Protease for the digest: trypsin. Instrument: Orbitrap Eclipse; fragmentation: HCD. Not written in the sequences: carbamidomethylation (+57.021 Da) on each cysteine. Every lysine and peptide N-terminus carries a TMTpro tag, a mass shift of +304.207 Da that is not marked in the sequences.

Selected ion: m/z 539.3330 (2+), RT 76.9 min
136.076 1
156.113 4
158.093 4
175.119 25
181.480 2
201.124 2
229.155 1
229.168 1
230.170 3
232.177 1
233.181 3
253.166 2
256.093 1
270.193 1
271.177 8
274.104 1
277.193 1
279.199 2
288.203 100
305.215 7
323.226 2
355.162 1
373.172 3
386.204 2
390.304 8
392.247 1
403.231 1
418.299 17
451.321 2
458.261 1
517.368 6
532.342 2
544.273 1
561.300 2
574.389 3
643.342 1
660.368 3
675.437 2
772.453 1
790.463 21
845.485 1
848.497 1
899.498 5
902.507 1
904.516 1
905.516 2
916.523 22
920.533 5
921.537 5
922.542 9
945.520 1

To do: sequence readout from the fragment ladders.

With m/z 539.3330 and charge 2+, the precursor has a neutral mass of 1076.651 Da.

y ladder from the C-terminus, baseline water + proton = 19.018:
y1 175.119: +156.101 = R
y2 288.203: +113.084 = L/I
y3 403.231: +115.028 = D
y5 561.300: +158.069 = a gap that could be A + S, or G + T
y6 660.368: +99.068 = V
Interval from the last y ion to the full peptide (MH+): 417.29 = L/I with the terminal +304.21

b ions, from the N-terminus, starting at a proton (1.007):
b1 418.299: +417.292 = L/I with the terminal +304.21
b2 517.368: +99.069 = V
b3 574.389: +57.021 = G
b4 675.437: +101.048 = T
b5 790.463: +115.026 = D
What remains between the final b ion and the whole peptide (MH+, less water)? 269.19 = a gap that could be L/I + R

Result: IVGTDIR, 1076.651 Da (calculated). The steps do not tell L from I, so the letters chosen there are not shown by the ladders.

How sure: confident, 99%
Peak identities:
158.093 → y_1-NH3+
175.119 → y_1+
256.093 → internal-GTD-H2O
270.193 → y_2-H2O+
271.177 → y_2-NH3+
274.104 → internal-GTD
288.203 → y_2+
305.215 → tag ion
373.172 → internal-VGTD
386.204 → y_3-NH3+
390.304 → a_1+
403.231 → y_3+
418.299 → b_1+
517.368 → b_2+
544.273 → y_5-NH3+
561.300 → y_5+
574.389 → b_3+
643.342 → y_6-NH3+
660.368 → y_6+
675.437 → b_4+
772.453 → b_5-H2O+
790.463 → b_5+